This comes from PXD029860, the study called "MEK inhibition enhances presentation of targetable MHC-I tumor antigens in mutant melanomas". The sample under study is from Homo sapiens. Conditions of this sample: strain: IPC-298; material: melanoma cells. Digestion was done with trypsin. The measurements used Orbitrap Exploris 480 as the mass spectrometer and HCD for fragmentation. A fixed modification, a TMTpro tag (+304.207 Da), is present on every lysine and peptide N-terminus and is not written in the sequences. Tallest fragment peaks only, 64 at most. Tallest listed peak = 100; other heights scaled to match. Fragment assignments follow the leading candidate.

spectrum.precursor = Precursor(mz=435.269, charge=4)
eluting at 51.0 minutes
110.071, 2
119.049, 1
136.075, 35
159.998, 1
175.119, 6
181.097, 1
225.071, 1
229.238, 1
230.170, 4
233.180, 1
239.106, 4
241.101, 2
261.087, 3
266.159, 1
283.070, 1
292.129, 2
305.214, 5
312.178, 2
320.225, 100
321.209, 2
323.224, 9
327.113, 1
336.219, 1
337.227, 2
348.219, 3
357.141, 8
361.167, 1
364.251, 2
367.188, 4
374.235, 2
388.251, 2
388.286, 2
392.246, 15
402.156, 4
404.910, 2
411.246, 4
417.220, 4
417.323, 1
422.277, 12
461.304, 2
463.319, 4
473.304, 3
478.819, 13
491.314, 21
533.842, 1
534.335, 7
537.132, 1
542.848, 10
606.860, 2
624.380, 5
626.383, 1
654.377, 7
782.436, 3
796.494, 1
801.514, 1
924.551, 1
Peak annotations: 175.119 (y1 +R), 312.178 (y2 +H), 411.246 (y3 +V), 422.277 (y4²⁺ +K), 478.819 (y5²⁺ +I), 542.848 (y6²⁺ +Q), 624.380 (y7²⁺ +Y), 392.246 (b1 +S), 491.314 (b2 +V), 654.377 (b3 +Y), 782.436 (b4 +Q), 534.335 (y6-NH3²⁺), 473.304 (b2-H2O), 364.251 (a1), 463.319 (a2), 626.383 (a3), 292.129 (internal-YQ), 110.071 (imm. H), 136.075 (imm. Y), 305.214 (cleaved tag)
Best candidate: SVYQIKVHR
Confidence: high
Mods: only the fixed ones | Molecular formula: C67[13C]14H134N18[15N]4O19 | Calculated monoisotopic mass: 1737.0547 Da | Matched intensity: 46% | Backbone bonds with an ion: 8 of 8 | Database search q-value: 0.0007 | Protein's organism: Homo sapiens | Specificity: one end was not made by the enzyme | Residues the ladder does not order: none